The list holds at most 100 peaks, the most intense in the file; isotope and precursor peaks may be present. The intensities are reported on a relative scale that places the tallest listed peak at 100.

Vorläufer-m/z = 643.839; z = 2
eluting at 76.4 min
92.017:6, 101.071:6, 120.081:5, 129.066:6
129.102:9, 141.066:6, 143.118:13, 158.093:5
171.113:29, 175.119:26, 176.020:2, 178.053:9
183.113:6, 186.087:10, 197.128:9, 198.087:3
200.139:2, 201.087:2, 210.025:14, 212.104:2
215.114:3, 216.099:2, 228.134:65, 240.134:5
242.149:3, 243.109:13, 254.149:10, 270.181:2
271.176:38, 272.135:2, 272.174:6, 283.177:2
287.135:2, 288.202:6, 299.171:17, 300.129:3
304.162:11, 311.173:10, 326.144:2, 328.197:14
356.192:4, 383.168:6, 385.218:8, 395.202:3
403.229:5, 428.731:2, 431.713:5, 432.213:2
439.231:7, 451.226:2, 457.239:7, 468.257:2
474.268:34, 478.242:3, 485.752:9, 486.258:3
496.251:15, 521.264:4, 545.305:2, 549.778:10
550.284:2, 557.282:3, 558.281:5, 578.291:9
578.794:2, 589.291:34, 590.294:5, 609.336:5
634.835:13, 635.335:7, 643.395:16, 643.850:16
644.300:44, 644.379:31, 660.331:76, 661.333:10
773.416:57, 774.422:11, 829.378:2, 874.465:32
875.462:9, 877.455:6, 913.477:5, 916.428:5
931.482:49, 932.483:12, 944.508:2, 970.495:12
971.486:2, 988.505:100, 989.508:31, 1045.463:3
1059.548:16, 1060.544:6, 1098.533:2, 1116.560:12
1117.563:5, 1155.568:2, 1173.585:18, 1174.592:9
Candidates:
1. LGGAGGTLADAVER (0.99)
PTMs: none
Calculated monoisotopic mass: 1285.6626 Da
Explained intensity: 76%
Cleavages seen: 13 of 13
Neutral mass: 1285.663 Da
Assignments:
101.071: GA-CO internal
129.066: GA internal
143.118: a2
158.093: y1-NH3
171.113: b2
175.119: y1
186.087: GGA internal
198.087: GGT-H2O internal
200.139: a3
216.099: GGT internal
228.134: b3
243.109: GGAG internal
271.176: a4
287.135: y2-NH3
299.171: b4
304.162: y2
328.197: a5
356.192: b5
385.218: y3-H2O
395.202: b6-H2O
403.229: y3
428.731: y8-H2O(2+)
457.239: y4-NH3
474.268: y4
485.752: y10-H2O(2+)
486.258: y10-H2O(2+) isotope
496.251: b7-H2O
521.264: y11-H2O(2+)
549.778: y12-H2O(2+)
550.284: y12-H2O(2+) isotope
578.291: y13-H2O(2+)
578.794: y13-H2O(2+) isotope
589.291: y5
590.294: y5 isotope
609.336: b8-H2O
634.835: precursor-H2O(2+)
635.335: precursor-H2O(2+) isotope
660.331: y6
661.333: y6 isotope
773.416: y7
774.422: y7 isotope
874.465: y8
875.462: y8 isotope
913.477: y9-H2O
931.482: y9
932.483: y9 isotope
970.495: y10-H2O
971.486: y10-NH3
988.505: y10
989.508: y10 isotope
1059.548: y11
1060.544: y11 isotope
1116.560: y12
1117.563: y12 isotope
1155.568: y13-H2O
1173.585: y13
1174.592: y13 isotope

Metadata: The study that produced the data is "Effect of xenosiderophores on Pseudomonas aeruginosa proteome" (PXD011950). The specimen is from Pseudomonas aeruginosa PAO1. Sample conditions: strain: PAO1; material: cell lysate; medium: iron-starvation medium. Proteolysis was carried out with trypsin. Instrument used: Q Exactive.